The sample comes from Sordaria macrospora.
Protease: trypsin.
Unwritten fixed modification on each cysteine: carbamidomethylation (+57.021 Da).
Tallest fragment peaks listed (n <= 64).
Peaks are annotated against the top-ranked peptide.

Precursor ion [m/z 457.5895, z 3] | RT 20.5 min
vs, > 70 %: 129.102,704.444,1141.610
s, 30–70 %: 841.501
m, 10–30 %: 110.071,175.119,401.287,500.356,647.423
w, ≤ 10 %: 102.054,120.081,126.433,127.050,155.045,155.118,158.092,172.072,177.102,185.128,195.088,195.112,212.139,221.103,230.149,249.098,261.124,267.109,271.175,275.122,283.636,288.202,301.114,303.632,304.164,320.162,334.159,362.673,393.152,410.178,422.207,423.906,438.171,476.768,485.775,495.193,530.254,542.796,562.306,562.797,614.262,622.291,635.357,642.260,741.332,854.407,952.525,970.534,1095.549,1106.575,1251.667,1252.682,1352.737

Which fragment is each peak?
175.119,y1
288.202,y2
401.287,y3
500.356,y4
647.423,y5
704.444,y6
841.501,y7
970.534,y8
485.775,y8 2+
542.796,y9 2+
1141.610,y10
635.357,y11 2+
423.906,y11 3+
230.149,b2
530.254,b5
334.159,b6 2+
362.673,b7 2+
158.092,y1-NH3
271.175,y2-NH3
952.525,y8-H2O
476.768,y8-H2O 2+
562.306,y10-H2O 2+
562.797,y10-NH3 2+
1252.682,y11-NH3
212.139,b2-H2O
172.072,internal-GN
195.088,internal-HG
249.098,internal-EH-H2O
267.109,internal-EH
301.114,internal-GNE
304.164,internal-GFV
438.171,internal-GNEH
102.054,immonium E
110.071,immonium H
120.081,immonium F

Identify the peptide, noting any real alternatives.
TKGNEHGFVILR
Match probability: 0.99
Runners-up: none found